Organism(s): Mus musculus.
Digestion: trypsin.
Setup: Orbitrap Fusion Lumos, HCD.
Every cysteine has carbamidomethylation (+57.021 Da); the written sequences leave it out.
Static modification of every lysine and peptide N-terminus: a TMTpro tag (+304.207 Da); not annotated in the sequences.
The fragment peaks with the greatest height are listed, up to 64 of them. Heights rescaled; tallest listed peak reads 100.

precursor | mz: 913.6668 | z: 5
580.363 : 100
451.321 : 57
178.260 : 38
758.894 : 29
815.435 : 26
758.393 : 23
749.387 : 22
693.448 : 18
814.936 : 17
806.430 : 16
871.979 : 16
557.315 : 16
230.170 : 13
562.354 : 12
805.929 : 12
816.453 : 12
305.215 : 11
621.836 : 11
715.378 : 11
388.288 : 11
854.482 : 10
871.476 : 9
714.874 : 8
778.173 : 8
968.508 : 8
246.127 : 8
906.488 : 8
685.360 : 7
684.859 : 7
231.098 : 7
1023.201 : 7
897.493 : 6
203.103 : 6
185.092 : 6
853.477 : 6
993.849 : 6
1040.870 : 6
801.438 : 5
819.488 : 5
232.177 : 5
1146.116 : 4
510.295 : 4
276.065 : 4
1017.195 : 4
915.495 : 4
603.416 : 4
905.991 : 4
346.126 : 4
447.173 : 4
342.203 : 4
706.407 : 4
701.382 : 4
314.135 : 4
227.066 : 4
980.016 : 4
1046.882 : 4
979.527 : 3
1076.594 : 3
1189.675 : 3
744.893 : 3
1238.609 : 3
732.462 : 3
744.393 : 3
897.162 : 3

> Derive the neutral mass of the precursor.
It comes to 4563.298 Da, via (m/z − 1.00728) × 5.

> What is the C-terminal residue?
Lysine, K.

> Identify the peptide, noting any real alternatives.
TKCDEWSIISEGKIECESAETTEDCIEK (99%)

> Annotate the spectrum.
451.32  y1 +K
580.36  y2 +E
693.45  y3 +I
853.48  y4 +C
968.51  y5 +D
557.32  b4^2+
621.84  b5^2+ +E
714.87  b6^2+ +W
758.39  b7^2+ +S
814.94  b8^2+ +I
871.48  b9^2+ +I
816.45  b13^3+
897.16  b15^3+ +IE
562.35  y2-H2O
749.39  b7-H2O^2+
805.93  b8-H2O^2+
905.99  b10-H2O^2+
906.49  b10-NH3^2+
185.09  internal TT-H2O
203.10  internal TT
231.10  internal ET
276.07  internal CD
346.13  internal TED
447.17  internal TTED
603.42  internal GKI
706.41  internal SEGK
732.46  internal EGKI
305.22  cleaved tag
715.38  b6^2+ iso1
758.89  b7^2+ iso1
806.43  b8-H2O^2+ iso1
815.44  b8^2+ iso1
871.98  b9^2+ iso1
897.49  b15^3+ iso1